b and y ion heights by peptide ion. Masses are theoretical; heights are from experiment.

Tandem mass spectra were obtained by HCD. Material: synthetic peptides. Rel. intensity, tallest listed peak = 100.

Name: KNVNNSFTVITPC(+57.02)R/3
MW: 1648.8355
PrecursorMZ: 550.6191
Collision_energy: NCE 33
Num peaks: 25
175.119 36 y1
216.605 14 y3^2
243.145 2 b2
267.129 5 y4^2
285.653 1 b5^2
323.671 1 y5^2
329.169 8 b6^2
335.150 4 y2
342.214 5 b3
402.704 1 b7^2
432.202 77 y3
453.227 13 b8^2
456.257 5 b4
533.250 88 y4
570.299 12 b5
609.828 2 b11^2
646.334 100 y5
657.331 20 b6
745.403 31 y6
761.378 2 y13^2
804.400 9 b7
846.450 28 y7
905.448 15 b8
993.519 3 y8
1004.516 9 b9

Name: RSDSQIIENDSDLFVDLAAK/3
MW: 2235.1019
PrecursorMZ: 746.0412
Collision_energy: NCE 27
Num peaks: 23
147.113 11 y1
218.150 8 y2
289.187 12 y3
344.175 11 b6^2
359.167 7 b3
400.717 11 b7^2
402.271 12 y4
517.298 20 y5
574.258 39 b5
579.773 8 b10^2
616.366 35 y6
680.802 12 b12^2
687.342 100 b6
763.435 67 y7
800.426 57 b7
876.519 19 y8
929.469 32 b8
991.546 18 y9
1078.578 23 y10
1193.605 14 y11
1307.648 19 y12
1360.598 11 b12
1436.690 15 y13

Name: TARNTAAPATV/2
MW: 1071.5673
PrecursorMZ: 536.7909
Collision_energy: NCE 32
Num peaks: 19
118.086 5 y1
173.092 3 b2
219.134 26 y2
290.171 2 y3
308.164 2 b6^2
329.193 1 b3
343.683 3 b7^2
387.224 16 y4
392.209 12 b8^2
427.728 3 b9^2
443.236 1 b4
458.261 2 y5
478.251 3 b10^2
544.284 1 b5
615.321 13 b6
686.358 100 b7
783.411 1 b8
854.448 33 b9
955.496 6 b10

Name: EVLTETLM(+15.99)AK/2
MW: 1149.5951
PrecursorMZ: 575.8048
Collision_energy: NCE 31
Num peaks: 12
147.113 31 y1
218.150 11 y2
229.118 74 b2
342.202 10 b3
365.185 26 y3
405.207 12 y7^2
443.250 8 b4
461.749 15 y8^2
579.317 61 y5
708.360 76 y6
809.407 100 y7
922.491 67 y8

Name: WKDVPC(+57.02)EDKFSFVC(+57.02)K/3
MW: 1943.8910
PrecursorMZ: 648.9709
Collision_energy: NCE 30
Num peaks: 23
147.113 8 y1
307.143 24 y2
315.182 4 b2
406.212 6 y3
430.208 5 b3
458.241 1 y7^2
515.755 1 y8^2
529.277 5 b4
553.280 4 y4
640.312 11 y5
660.292 8 y10^2
708.818 100 y11^2
758.352 13 y12^2
770.350 3 b12^2
787.381 12 y6
815.866 33 y13^2
819.885 1 b13^2
879.913 21 y14^2
915.476 4 y7
1030.503 6 y8
1159.545 7 y9
1319.576 3 y10
1416.629 11 y11

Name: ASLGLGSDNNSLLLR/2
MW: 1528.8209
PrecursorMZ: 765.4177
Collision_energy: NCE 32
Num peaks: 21
159.076 4 b2
175.119 9 y1
288.203 8 y2
329.182 18 b4
401.287 8 y3
442.266 3 b5
499.287 1 b6
514.371 4 y4
544.788 1 y10^2
586.320 1 b7
601.330 2 y11^2
601.403 6 y5
629.841 3 y12^2
686.383 3 y13^2
715.446 6 y6
829.489 17 y7
944.516 15 y8
1031.548 25 y9
1088.569 100 y10
1201.654 16 y11
1258.675 30 y12

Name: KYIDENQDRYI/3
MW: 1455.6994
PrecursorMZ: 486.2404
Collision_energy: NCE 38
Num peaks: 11
132.102 61 y1
292.166 35 b2
295.165 19 y2
405.250 57 b3
451.266 65 y3
520.277 64 b4
566.293 100 y4
581.778 7 b9^2
583.278 26 y9^2
649.319 19 b5
694.352 50 y5

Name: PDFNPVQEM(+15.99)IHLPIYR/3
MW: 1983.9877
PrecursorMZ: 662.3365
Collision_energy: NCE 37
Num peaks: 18
175.119 24 y1
213.087 87 b2
338.182 7 y2
360.155 27 b3
399.735 3 y6^2
474.198 20 b4
529.794 3 y8^2
548.319 100 y4
571.251 2 b5
658.345 6 y10^2
661.403 36 y5
707.879 3 y11^2
756.406 12 y12^2
798.462 46 y6
911.546 17 y7
1058.582 5 y8
1187.624 5 y9
1315.683 6 y10

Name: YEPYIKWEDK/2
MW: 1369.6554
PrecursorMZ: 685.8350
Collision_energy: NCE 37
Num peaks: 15
147.113 27 y1
262.140 57 y2
293.113 39 b2
353.182 2 y5^2
390.166 3 b3
391.182 19 y3
409.724 3 y6^2
491.256 11 y7^2
539.782 49 y8^2
553.229 2 b4
577.262 100 y4
705.357 82 y5
818.441 75 y6
981.504 50 y7
1078.557 50 y8

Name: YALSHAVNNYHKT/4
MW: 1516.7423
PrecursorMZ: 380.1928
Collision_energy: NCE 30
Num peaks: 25
120.066 36 y1
193.113 7 y3^2
235.108 35 b2
248.160 81 y2
274.645 18 y4^2
286.645 4 b5^2
322.164 5 b6^2
331.666 12 y5^2
361.849 39 y9^3
385.219 88 y3
388.688 22 y6^2
390.860 57 y10^3
428.555 26 y11^3
438.222 16 y7^2
452.234 16 y12^3
473.741 29 y8^2
542.270 60 y9^2
548.283 70 y4
585.786 100 y10^2
642.328 19 y11^2
662.326 24 y5
776.369 36 y6
875.437 23 y7
946.474 45 y8
970.474 6 b9

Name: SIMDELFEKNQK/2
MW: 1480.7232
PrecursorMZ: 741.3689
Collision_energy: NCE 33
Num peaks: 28
147.113 14 y1
201.123 100 b2
275.171 7 y2
332.164 8 b3
389.214 38 y3
397.214 2 y6^2
447.191 13 b4
453.756 4 y7^2
517.309 40 y4
518.277 12 y8^2
575.791 17 y9^2
576.233 10 b5
604.287 1 b10^2
641.311 54 y10^2
646.352 37 y5
689.317 5 b6
697.853 5 y11^2
793.420 64 y6
836.386 2 b7
906.504 34 y7
965.428 2 b8
1035.547 22 y8
1093.523 1 b9
1150.574 40 y9
1207.566 3 b10
1281.614 43 y10
1335.625 2 b11
1394.698 1 y11

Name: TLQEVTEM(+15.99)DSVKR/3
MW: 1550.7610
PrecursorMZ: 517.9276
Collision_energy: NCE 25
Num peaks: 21
175.119 4 y1
215.139 24 b2
245.161 1 y4^2
303.214 2 y2
343.198 4 b3
376.192 3 y6^2
402.282 1 y3
440.713 5 y7^2
472.240 2 b4
489.314 3 y4
491.237 27 y8^2
540.771 24 y9^2
571.309 1 b5
604.341 2 y5
605.293 44 y10^2
669.322 100 y11^2
725.864 5 y12^2
751.377 3 y6
880.419 3 y7
981.467 6 y8
1080.535 3 y9

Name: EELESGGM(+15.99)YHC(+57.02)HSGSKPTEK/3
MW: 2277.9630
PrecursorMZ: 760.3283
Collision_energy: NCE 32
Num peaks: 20
147.113 4 y1
259.092 59 b2
276.155 4 y2
372.177 10 b3
377.203 2 y3
474.256 25 y4
501.219 3 b4
565.767 2 y10^2
634.296 8 y11^2
715.828 8 y12^2
746.404 5 y7
789.345 3 y13^2
817.856 11 y14^2
833.436 7 y8
846.367 52 y15^2
889.883 100 y16^2
954.404 49 y17^2
970.495 5 y9
1010.946 32 y18^2
1130.526 4 y10

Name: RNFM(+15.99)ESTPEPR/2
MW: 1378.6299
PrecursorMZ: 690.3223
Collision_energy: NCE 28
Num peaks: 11
175.119 4 y1
272.172 100 y2
498.267 2 y4
599.315 1 y5
686.347 7 y6
694.298 5 b5
781.330 1 b6
882.377 4 b7
1108.473 57 b9
1109.493 25 y9
1223.536 3 y10